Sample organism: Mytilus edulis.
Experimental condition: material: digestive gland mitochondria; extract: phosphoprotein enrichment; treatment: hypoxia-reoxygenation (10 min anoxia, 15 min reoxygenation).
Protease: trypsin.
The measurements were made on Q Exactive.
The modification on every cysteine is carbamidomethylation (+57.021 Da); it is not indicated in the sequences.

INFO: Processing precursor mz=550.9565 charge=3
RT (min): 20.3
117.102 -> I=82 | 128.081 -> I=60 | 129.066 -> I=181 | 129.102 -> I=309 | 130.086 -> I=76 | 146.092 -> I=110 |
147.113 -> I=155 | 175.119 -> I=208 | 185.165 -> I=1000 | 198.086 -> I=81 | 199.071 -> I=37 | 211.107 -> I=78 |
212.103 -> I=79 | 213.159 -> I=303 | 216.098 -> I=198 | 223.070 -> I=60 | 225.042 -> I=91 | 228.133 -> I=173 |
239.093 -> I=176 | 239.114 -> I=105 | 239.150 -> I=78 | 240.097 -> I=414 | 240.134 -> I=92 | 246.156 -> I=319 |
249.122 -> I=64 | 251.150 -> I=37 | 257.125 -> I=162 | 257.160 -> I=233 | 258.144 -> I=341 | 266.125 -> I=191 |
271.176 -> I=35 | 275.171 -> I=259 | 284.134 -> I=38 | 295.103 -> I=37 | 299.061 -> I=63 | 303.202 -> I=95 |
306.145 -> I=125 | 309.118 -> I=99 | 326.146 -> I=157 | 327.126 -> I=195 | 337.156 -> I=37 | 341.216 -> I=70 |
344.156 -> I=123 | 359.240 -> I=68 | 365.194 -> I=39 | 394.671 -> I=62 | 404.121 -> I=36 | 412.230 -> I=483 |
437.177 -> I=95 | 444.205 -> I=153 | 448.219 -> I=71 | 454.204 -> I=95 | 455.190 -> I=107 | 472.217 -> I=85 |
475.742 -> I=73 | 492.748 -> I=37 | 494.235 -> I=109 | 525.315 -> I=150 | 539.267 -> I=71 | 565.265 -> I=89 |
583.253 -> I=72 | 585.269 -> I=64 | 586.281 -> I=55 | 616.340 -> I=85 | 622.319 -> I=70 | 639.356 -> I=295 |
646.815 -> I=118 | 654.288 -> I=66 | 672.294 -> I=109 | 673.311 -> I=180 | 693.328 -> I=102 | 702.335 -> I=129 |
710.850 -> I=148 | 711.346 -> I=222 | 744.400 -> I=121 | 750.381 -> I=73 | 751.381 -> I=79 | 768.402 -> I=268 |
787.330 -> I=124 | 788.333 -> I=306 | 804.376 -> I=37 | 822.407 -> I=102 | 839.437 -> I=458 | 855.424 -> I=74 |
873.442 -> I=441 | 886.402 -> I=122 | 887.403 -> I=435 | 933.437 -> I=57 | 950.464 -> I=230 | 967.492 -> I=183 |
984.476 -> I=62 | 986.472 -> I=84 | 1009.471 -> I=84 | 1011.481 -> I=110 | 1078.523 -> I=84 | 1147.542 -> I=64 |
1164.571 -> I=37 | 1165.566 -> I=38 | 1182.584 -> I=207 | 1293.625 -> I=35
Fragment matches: 147.113 -> y1 +K | 275.171 -> y2 +Q | 412.230 -> y3 +H | 525.315 -> y4 +L | 639.356 -> y5 +N | 768.402 -> y6 +E | 839.437 -> y7 +A | 967.492 -> y8 +Q | 1182.584 -> y10 +SQ | 213.159 -> b2 +LV | 341.216 -> b3 +Q | 129.102 -> y1-18 | 130.086 -> y1-17 | 257.160 -> y2-18 | 258.144 -> y2-17 | 750.381 -> y6-18 | 822.407 -> y7-17 | 950.464 -> y8-17 | 475.742 -> y8-17^2 | 1078.523 -> y9-17 | 1164.571 -> y10-18 | 1165.566 -> y10-17 | 1293.625 -> y11-17 | 646.815 -> y11-18^2 | 710.850 -> y12-18^2 | 711.346 -> y12-17^2 | 185.165 -> a2 | 326.146 -> internal QQS-18 | 344.156 -> internal QQS | 365.194 -> internal NLH | 472.217 -> internal QQSQ | 494.235 -> internal ENLH
Peptide call: LVQQSQQAENLHQK
Match probability: 99%
Calculated mass: 1649.8485 Da
Mass error: -0.5 ppm
Backbone bonds with an ion: 11 of 13
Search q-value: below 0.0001
Organism: Mytilus edulis
Precursor neutral mass: 1649.848 Da
Residues the ladder does not order: L1-V2, S5-Q6